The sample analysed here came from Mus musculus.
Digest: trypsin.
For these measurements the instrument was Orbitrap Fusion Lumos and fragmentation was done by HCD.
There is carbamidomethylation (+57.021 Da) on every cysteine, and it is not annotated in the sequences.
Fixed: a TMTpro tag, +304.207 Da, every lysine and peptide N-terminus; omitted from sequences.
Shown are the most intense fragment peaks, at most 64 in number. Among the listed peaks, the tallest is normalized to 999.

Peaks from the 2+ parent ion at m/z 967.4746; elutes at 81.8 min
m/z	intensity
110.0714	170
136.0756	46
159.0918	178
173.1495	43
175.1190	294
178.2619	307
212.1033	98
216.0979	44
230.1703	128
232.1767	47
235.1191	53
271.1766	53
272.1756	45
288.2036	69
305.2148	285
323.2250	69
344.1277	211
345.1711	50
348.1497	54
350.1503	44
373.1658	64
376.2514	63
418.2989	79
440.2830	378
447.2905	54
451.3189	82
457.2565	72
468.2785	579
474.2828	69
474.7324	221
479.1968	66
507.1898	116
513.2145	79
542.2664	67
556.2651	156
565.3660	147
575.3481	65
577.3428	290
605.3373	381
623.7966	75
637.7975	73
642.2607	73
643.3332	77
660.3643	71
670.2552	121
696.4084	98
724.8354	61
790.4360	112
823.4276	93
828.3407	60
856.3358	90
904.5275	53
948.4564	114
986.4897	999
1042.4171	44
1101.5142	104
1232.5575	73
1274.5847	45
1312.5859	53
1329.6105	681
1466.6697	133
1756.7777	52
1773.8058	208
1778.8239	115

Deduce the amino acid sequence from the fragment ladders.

Precursor m/z = 967.4746, charge = 2+, neutral mass = 1932.935 Da.

y series | from C-terminus | start H2O + H+ (19.018):
y1 175.1190: +156.1012 = R
y2 288.2036: +113.0846 = L/I
y3 474.2828: +186.0792 = W
y4 660.3643: +186.0815 = W
y5 823.4276: +163.0633 = Y
y6 986.4897: +163.0621 = Y
y7 1101.5142: +115.0245 = D
y8 1232.5575: +131.0433 = M
y9 1329.6105: +97.0530 = P
y10 1466.6697: +137.0592 = H
Step from the last y ion to MH+: 467.27 = Y with the terminal +304.21

Reading the b ions from the N-terminus, with a proton (1.007) as the start:
b1 468.2785: +467.2712 = Y with the terminal +304.21
b2 605.3373: +137.0588 = H
b? 948.4564: +343.1191 = an unread stretch
b? 1274.5847: +326.1283 = possibly Y + Y

Record: peptide YHPMDYYWWLR, matched; mass 1932.931 Da, calculated. Telling L from I takes more than these masses.

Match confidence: confident, 99%
Assigned peaks: {"imm(H)": 110.07, "imm(Y)": 136.08, "imm(W)": 159.09, "y1": 175.12, "HP internal": 235.12, "y2-17": 271.18, "y2": 288.20, "cleaved tag": 305.21, "PMD internal": 344.13, "WW-28 internal": 345.17, "YW internal": 350.15, "WW internal": 373.17, "a1": 440.28, "y3-17": 457.26, "b1": 468.28, "y3": 474.28, "b5(2+)": 474.73, "PMDY internal": 507.19, "YYW internal": 513.21, "b6(2+)": 556.27, "a2": 577.34, "b2": 605.34, "b7(2+)": 637.80, "y4-17": 643.33, "y4": 660.36, "PMDYY internal": 670.26, "y10-18(2+)": 724.84, "y5": 823.43, "PMDYYW internal": 856.34, "b5": 948.46, "y6": 986.49, "y7": 1101.51, "y8": 1232.56, "b7": 1274.58, "y9-17": 1312.59, "y9": 1329.61, "y10": 1466.67}